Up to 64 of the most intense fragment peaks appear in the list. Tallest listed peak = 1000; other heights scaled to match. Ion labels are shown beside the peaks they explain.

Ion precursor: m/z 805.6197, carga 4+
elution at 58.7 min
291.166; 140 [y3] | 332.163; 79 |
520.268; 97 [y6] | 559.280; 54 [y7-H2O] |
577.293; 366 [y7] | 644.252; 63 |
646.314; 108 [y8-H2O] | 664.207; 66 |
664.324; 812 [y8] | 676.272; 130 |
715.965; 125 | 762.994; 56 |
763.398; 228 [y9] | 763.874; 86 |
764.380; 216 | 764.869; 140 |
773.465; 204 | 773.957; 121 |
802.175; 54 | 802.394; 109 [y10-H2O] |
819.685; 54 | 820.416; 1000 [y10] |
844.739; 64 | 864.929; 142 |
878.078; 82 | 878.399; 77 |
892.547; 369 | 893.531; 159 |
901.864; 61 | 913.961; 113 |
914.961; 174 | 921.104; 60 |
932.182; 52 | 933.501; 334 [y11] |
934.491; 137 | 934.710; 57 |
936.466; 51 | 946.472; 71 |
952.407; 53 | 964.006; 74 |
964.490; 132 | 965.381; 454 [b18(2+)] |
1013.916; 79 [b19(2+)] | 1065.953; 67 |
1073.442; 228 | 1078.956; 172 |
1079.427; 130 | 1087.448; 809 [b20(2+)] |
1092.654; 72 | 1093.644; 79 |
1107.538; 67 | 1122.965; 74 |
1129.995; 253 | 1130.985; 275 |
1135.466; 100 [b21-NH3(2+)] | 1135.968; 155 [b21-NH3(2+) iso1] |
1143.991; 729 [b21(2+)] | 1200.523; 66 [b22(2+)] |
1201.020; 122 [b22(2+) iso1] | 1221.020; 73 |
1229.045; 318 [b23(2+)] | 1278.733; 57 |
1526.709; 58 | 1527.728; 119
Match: AGDSEQTLQNHQQPNGGEPFLIGVSGGTASGK + a calcium ion in place of two protons (+37.947 Da) (site open)
Reliability: low, 40%
Neutral mass: 3218.450 Da

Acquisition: Organism(s): Mus musculus. Conditions of this sample: strain: NRAS-mutated mouse melanoma cells; material: cultured melanoma cells; medium: HAM F-12 with 10% fetal bovine serum; extract: anti-ARAF immunoprecipitation, on-bead tryptic digest. The protease used was trypsin. Instrument: Q Exactive HF-X, HCD.